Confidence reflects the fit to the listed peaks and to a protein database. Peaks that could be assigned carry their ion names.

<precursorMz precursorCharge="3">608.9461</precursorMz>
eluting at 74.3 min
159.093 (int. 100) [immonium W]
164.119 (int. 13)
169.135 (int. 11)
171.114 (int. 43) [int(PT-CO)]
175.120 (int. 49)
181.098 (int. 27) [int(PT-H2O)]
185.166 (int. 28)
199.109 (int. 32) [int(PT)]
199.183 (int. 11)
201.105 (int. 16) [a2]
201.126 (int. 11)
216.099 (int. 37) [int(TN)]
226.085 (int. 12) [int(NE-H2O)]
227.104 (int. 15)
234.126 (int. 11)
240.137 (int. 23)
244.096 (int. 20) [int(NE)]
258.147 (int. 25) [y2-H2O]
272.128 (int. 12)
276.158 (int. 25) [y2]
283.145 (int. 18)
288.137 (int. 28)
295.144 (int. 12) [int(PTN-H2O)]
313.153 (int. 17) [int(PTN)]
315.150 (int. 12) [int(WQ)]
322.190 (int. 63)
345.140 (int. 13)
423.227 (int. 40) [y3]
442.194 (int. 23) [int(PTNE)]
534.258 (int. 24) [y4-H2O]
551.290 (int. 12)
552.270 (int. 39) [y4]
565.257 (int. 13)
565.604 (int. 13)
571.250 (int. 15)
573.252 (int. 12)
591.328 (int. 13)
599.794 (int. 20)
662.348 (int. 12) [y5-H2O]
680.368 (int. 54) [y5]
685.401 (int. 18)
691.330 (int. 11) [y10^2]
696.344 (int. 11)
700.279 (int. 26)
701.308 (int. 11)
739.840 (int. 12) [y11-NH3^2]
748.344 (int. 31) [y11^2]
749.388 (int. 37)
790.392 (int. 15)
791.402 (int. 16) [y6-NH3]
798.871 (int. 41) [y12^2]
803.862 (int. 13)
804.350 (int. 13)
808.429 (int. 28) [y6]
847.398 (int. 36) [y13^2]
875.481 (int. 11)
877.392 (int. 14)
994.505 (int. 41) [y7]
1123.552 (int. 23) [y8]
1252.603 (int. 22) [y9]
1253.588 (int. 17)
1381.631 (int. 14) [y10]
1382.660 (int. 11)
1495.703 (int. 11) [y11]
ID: MPTNEEEWQKEFEK
How sure: near certain
Runners-up: none in contention
Formula: C80H117N19O28S; Precursor mass error: +7.0 ppm; Intensity explained: 59%; Bond coverage: 12 of 13; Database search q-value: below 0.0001; Precursor neutral mass: 1823.816 Da; Residues whose order the peaks leave open: E13-K14

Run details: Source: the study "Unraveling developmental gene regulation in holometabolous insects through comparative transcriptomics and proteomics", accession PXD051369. Sampled organism(s): Bombyx mori. The sample: material: whole animal; time: egg, freshly laid (white); stage: egg. Peptides were produced with trypsin as the protease. Instrument and fragmentation method: Orbitrap Exploris 480, HCD.